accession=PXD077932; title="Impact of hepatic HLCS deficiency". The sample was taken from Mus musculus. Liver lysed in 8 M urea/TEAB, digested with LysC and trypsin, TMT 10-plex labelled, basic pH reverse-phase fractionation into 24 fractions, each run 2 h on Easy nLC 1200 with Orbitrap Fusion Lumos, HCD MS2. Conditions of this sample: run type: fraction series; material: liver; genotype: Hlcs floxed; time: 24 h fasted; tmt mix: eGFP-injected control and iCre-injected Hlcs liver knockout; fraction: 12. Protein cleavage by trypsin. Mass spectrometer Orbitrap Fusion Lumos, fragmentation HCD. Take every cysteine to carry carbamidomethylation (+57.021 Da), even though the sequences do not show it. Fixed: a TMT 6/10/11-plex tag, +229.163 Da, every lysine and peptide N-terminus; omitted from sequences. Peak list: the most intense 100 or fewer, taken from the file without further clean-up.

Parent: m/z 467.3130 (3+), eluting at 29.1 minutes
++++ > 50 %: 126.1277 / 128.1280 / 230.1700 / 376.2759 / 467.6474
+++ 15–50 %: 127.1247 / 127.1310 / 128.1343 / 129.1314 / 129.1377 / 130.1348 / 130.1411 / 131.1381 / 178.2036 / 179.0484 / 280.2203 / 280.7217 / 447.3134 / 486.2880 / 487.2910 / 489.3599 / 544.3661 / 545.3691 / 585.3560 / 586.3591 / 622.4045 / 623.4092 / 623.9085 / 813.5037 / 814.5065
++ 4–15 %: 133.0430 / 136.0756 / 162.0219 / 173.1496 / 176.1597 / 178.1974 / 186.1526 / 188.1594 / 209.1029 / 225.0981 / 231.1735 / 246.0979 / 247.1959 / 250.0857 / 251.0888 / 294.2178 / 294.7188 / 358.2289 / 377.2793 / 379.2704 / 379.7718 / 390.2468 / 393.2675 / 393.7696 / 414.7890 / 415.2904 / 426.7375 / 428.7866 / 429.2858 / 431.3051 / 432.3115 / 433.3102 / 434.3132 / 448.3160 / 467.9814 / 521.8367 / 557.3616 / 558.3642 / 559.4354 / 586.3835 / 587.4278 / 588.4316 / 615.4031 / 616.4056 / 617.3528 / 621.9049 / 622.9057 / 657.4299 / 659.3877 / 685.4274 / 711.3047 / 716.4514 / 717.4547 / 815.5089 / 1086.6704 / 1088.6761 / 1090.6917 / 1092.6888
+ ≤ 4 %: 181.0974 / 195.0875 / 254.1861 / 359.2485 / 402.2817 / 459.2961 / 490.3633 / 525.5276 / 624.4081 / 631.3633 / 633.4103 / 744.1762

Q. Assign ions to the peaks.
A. 376.2759 (y1+); 447.3134 (y2+); 544.3661 (y3+); 615.4031 (y4+); 716.4514 (y5+); 813.5037 (y6+); 587.4278 (b1+); 294.2178 (b1++); 393.2675 (b3++); 428.7866 (b4++); 359.2485 (y1-NH3+); 559.4354 (a1+); 230.1700 (intact tag); 126.1277 (reporter ion); 127.1247 (reporter ion); 127.1310 (reporter ion); 128.1280 (reporter ion); 128.1343 (reporter ion); 129.1314 (reporter ion); 129.1377 (reporter ion); 130.1348 (reporter ion); 130.1411 (reporter ion); 131.1381 (reporter ion); 231.1735 (intact tag M+1); 294.7188 (b1++ M+1); 377.2793 (y1+ M+1); 429.2858 (b4++ M+1); 448.3160 (y2+ M+1); 545.3691 (y3+ M+1); 717.4547 (y5+ M+1)

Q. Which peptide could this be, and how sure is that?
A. {"KPTAPAK": "99%"}

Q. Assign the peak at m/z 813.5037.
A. The signal at m/z 813.5037 is annotated y6+: the last 6 residues (PTAPAK), charge 1+.

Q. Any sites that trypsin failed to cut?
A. No, none.

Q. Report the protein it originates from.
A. Cation-independent mannose-6-phosphate receptor (Igf2r, Q07113), residues 2462 to 2468.